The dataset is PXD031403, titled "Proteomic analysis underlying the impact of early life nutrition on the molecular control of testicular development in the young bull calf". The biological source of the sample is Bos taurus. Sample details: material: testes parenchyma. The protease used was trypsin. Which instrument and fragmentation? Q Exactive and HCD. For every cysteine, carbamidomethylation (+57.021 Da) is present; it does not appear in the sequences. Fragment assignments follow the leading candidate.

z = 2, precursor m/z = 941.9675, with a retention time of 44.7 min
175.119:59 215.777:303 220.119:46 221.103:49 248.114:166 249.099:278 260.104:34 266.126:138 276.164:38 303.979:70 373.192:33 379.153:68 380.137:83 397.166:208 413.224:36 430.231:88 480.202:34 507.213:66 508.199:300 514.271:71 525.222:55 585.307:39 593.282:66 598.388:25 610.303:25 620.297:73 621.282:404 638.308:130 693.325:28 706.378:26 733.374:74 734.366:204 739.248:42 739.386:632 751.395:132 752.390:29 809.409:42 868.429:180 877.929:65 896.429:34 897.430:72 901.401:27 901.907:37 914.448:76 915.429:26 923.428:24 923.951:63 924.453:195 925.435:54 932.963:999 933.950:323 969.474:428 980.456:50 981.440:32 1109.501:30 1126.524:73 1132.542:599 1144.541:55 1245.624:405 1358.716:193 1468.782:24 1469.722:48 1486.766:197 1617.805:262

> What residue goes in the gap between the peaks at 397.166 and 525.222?
Subtraction gives 128.056, which matches the residue mass of glutamine (Q) (128.059).

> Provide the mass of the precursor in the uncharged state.
Result 1881.920 Da; calc: (m/z − 1.00728) × 2.

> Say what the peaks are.
175.119: y1; 248.114: b2-H2O; 249.099: b2-NH3; 260.104: MQ internal; 266.126: b2; 276.164: y2; 373.192: MQL internal; 379.153: b3-H2O; 380.137: b3-NH3; 397.166: b3; 413.224: y3; 507.213: b4-H2O; 508.199: b4-NH3; 514.271: y4; 525.222: b4; 585.307: y5; 620.297: b5-H2O; 621.282: b5-NH3; 638.308: b5; 733.374: b6-H2O; 734.366: b6-NH3; 739.386: y7; 751.395: b6; 809.409: y14²⁺; 868.429: y8; 877.929: y15²⁺; 896.429: b7-H2O; 897.430: b7-NH3; 914.448: b7; 932.963: precursor-H2O²⁺; 969.474: y9; 1126.524: b9-H2O; 1132.542: y10; 1144.541: b9; 1245.624: y11; 1358.716: y12; 1468.782: y13-H2O; 1469.722: y13-NH3; 1486.766: y13; 1617.805: y14

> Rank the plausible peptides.
QHMQLLYTEPGATHTR
Confidence in the match: 99%

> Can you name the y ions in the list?
y1, y2, y3, y4, y5, y7, y8, y9, y10, y11, y12, y13, y14 and y15.

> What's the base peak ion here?
That's precursor-H2O²⁺ at m/z 932.963, in other words the whole peptide after loss of water.